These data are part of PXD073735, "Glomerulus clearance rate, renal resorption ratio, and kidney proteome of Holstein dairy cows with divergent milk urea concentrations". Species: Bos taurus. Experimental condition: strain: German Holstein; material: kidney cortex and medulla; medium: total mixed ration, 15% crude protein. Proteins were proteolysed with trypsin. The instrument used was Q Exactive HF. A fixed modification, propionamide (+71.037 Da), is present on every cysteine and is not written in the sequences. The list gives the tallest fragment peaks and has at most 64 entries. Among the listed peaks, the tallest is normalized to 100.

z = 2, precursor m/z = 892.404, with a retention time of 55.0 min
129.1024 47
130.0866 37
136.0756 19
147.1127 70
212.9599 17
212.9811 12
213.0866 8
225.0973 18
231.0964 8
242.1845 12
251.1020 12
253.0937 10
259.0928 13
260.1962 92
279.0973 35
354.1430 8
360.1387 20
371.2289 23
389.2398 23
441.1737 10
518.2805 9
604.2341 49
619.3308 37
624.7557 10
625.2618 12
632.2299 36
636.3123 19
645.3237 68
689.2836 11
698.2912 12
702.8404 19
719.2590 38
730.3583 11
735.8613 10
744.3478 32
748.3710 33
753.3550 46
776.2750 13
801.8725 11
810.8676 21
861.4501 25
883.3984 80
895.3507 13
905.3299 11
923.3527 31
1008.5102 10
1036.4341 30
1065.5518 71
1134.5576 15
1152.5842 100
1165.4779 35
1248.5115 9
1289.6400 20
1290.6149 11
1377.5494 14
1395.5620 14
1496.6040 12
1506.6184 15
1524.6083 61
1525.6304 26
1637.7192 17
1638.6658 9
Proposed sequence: YDTDHSGFIETEELK, probability 99%
Modified residues: none
Chemical formula: C78H114N18O30
Calculated monoisotopic mass: 1782.7948 Da
Explained intensity: 94%
Cleavages seen: 14 of 14
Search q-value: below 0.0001
Source protein: Calbindin (CALB1, P04467)
Fragment ions: y1 at 147.1127; y2 at 260.1962; y3 at 389.2398; y4 at 518.2805; y5 at 619.3308; y6 at 748.3710; y7 at 861.4501; y8 at 1008.5102; y9 at 1065.5518; y10 at 1152.5842; y11 at 1289.6400; y11^2 at 645.3237; y12^2 at 702.8404; y13^2 at 753.3550; y14^2 at 810.8676; b2 at 279.0973; b5 at 632.2299; b6 at 719.2590; b7 at 776.2750; b8 at 923.3527; b9 at 1036.4341; b10 at 1165.4779; b12 at 1395.5620; b12^2 at 698.2912; b13 at 1524.6083; b14 at 1637.7192; y1-H2O at 129.1024; y1-NH3 at 130.0866; y2-H2O at 242.1845; y3-H2O at 371.2289; y6-H2O at 730.3583; y10-H2O at 1134.5576; y11-H2O^2 at 636.3123; y13-H2O^2 at 744.3478; y14-H2O^2 at 801.8725; b8-H2O at 905.3299; b11-H2O at 1248.5115; b11-H2O^2 at 624.7557; b12-H2O at 1377.5494; b12-H2O^2 at 689.2836; b13-H2O at 1506.6184; a2 at 251.1020; a5 at 604.2341; a8 at 895.3507; prec-H2O^2 at 883.3984; internal-ET-H2O at 213.0866; internal-HS at 225.0973; internal-ET at 231.0964; internal-DH at 253.0937; internal-EE at 259.0928; internal-TDH at 354.1430; internal-ETE at 360.1387; internal-TDHS at 441.1737; Y immonium at 136.0756; b11-H2O^2 M+1 at 625.2618